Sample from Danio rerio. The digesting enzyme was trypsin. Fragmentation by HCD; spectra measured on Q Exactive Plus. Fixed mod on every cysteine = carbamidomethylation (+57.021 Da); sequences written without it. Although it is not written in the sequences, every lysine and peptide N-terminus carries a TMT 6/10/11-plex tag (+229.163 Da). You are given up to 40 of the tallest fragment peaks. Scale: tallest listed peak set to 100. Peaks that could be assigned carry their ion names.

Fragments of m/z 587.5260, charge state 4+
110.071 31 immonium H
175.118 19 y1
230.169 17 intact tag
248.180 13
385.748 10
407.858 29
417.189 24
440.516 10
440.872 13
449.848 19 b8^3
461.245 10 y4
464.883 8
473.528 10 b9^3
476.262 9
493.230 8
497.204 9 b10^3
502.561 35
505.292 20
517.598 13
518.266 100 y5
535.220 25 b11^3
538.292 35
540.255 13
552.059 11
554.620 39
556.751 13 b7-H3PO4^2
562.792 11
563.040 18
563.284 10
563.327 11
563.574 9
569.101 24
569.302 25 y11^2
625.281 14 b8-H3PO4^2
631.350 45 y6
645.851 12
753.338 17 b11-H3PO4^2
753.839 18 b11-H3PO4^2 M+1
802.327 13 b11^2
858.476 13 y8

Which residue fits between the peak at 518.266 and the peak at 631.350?
Taking the difference yields 113.084, in agreement with leucine or isoleucine (L/I), residue mass 113.084.

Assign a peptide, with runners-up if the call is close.
RDEHM[Oxidation]S[Phospho]EHAANLLGTGQR
Match confidence: very strong